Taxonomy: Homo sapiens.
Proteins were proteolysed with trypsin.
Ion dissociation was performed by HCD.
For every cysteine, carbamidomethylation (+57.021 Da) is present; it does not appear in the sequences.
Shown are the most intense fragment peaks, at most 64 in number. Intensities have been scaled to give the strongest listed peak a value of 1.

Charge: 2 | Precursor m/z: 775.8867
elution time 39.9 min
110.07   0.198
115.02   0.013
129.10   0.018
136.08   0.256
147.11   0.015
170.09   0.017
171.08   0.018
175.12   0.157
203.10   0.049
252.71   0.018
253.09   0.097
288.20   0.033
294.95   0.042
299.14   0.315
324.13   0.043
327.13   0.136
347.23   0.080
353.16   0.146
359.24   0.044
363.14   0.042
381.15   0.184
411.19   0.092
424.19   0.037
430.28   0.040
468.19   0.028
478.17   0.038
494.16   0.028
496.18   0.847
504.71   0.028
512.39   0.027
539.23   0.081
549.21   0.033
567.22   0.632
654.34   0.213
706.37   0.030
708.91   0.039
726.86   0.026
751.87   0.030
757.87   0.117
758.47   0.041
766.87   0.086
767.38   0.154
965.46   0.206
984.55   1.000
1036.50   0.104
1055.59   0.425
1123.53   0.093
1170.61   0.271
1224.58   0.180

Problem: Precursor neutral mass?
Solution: The value is 1549.759 Da, the product of (m/z − 1.00728) and 2.

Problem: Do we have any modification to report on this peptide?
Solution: Yes. Reportable: acetylation on the N-terminus.

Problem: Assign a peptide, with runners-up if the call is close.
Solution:
1. (+42.01)-GGSHDAPENTLAAIR 99%

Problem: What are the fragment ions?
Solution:
y1 175.12
y2 288.20
y3 359.24
y4 430.28
y9 984.55
y10 1055.59
y11 1170.61
y12++ 654.34
b4 381.15
b5 496.18
b6 567.22
b10++ 504.71
b4-H2O 363.14
b5-H2O 478.17
b6-H2O 549.21
a4 353.16
a5 468.19
a6 539.23
internal HD 253.09
internal HDA 324.13
H immonium 110.07

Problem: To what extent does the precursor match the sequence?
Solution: Using the theoretical m/z of 775.8815, one obtains an error of +6.7 ppm.

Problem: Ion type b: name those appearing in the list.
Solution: b4, b5, b6 and b10.